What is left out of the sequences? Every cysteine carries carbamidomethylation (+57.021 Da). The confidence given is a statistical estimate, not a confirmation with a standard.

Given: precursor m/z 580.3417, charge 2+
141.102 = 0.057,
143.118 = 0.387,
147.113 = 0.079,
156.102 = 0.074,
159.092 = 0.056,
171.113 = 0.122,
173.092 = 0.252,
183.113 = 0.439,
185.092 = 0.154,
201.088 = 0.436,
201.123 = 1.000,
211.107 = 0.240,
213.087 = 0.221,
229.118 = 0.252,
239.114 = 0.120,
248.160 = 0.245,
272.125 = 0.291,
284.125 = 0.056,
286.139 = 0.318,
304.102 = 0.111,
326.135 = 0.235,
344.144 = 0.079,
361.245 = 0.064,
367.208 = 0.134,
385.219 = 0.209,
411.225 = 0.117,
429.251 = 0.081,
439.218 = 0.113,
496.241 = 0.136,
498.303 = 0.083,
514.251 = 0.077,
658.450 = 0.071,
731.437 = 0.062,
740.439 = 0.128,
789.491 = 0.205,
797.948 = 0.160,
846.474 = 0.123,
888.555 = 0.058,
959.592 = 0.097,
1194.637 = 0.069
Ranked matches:
1. AEAVMAILLTK | 99%
Modifications: none
Molecular formula: C52H94N12O15S
Calculated monoisotopic mass: 1158.6682 Da
Explained intensity: 26%
Bonds covered: 7 of 10
Protein: Fatty acid synthase (FASN, A0ABI0NT64)
Location: 236-246
Protein's organism: Bos taurus
Observed mass: 1158.669 Da
Annotated peaks: 147.113 y1+ +K, 248.160 y2+ +T, 361.245 y3+ +L, 658.450 y6+ +AIL, 789.491 y7+ +M, 888.555 y8+ +V, 959.592 y9+ +A, 201.088 b2+ +AE, 272.125 b3+ +A, 173.092 a2+, 429.251 internal MAIL
Probably mixed in: EVDIGIPDATGRLEILQIHTK [z=4] - 229.118 b2+, 344.144 b3+, 385.219 y3+, 498.303 y4+, 514.251 b5+

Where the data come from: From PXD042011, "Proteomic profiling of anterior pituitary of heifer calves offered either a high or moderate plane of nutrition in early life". The sample was taken from Bos taurus. Protease: trypsin. Data were collected with HCD fragmentation on Q Exactive HF.